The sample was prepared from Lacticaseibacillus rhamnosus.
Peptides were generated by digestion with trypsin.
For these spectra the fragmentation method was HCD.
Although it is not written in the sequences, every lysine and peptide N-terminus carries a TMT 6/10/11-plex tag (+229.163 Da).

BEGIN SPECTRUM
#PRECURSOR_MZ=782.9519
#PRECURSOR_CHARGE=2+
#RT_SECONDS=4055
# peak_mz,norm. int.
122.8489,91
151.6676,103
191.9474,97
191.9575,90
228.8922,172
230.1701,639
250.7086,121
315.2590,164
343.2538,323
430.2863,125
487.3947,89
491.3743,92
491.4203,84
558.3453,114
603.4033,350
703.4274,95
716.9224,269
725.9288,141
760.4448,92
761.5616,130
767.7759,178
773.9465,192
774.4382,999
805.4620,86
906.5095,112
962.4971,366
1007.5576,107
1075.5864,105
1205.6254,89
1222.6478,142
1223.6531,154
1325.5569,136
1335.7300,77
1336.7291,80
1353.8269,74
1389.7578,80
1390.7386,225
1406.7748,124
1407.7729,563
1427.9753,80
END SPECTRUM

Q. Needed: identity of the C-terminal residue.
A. N, asparagine.

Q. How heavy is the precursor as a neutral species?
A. First m/z − 1.00728, then × 2: 1563.889 Da.

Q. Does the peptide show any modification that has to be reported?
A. No, none to report.

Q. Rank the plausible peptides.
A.
1. LSQTTSDLKN: 0.99

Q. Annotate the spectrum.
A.
230.1701,whole tag
315.2590,a1
343.2538,b1
430.2863,b2
558.3453,b3
603.4033,y3
716.9224,b9++
760.4448,b5
773.9465,prec-H2O++
774.4382,prec-NH3++
805.4620,y5
906.5095,y6
962.4971,b7
1007.5576,y7
1075.5864,b8
1205.6254,y9-NH3
1222.6478,y9
1223.6531,y9 iso1

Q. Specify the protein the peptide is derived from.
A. PDZ domain-containing protein (CYJ91_07000, A0AAP8J267), residues 435 to 444 (other genes whose proteins hold it: 2).